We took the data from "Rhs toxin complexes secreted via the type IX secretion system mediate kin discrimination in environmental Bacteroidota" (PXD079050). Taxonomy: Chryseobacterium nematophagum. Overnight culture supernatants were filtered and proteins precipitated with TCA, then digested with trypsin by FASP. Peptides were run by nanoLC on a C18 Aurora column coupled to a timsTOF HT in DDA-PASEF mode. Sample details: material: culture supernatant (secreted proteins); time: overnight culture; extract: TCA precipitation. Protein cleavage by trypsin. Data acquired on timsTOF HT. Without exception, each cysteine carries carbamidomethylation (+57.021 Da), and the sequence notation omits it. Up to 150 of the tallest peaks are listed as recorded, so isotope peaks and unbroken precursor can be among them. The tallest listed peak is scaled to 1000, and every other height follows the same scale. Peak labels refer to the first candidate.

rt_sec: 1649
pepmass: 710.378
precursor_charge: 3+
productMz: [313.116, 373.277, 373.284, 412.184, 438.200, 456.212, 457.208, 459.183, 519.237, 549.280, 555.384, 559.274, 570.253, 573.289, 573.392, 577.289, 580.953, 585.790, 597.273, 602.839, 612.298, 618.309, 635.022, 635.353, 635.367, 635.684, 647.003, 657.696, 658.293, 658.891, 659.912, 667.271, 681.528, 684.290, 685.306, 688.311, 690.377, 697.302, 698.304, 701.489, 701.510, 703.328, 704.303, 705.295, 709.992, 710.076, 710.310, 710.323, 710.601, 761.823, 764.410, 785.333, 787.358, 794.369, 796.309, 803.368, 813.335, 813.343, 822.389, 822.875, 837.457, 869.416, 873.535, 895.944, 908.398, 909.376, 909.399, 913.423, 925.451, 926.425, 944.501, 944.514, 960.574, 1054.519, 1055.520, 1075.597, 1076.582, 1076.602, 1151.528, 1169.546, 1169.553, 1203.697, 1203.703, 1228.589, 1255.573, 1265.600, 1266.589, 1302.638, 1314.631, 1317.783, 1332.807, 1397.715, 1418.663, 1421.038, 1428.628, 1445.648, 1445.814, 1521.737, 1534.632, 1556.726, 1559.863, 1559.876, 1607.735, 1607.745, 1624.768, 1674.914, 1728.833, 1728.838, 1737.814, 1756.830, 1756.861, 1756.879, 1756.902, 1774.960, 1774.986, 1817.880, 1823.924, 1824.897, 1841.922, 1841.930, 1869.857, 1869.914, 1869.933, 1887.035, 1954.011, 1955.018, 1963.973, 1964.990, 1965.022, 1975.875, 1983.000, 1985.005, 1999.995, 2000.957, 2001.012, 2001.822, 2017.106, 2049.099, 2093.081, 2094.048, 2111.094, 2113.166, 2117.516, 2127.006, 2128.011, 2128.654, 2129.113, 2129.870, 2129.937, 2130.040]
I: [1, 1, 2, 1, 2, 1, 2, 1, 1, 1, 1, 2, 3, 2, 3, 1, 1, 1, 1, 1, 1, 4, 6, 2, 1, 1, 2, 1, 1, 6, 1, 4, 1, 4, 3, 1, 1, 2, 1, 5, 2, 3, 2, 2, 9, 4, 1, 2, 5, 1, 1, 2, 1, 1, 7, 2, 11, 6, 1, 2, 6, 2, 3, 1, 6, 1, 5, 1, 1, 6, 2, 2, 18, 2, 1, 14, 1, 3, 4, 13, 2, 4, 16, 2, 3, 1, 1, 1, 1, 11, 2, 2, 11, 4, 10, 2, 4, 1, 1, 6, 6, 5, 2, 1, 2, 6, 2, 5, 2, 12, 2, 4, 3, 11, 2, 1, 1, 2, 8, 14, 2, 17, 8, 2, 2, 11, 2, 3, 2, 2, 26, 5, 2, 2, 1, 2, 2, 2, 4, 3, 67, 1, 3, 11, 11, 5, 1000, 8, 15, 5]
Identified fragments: 373.284 [y3] | 658.891 [y11++] | 785.333 [a6] | 796.309 [b6-NH3] | 813.335 [b6] | 908.398 [b7-H2O] | 909.399 [b7-H2O iso1] | 1203.703 [y10] | 1728.838 [a14] | 1756.830 [b14] | 1841.922 [a15] | 1869.914 [b15] | 1955.018 [a16] | 1964.990 [b16-H2O] | 1983.000 [b16] | 2129.113 [precursor]
Rank 1: KMCTEYLTVYEQPLLIK 0.90
Molecular formula: C97H157N21O28S2; Calculated monoisotopic mass: 2128.0948 Da; Source protein: Carrier domain-containing protein (D1632_14435, A0A3M7L979); Taxon: Chryseobacterium nematophagum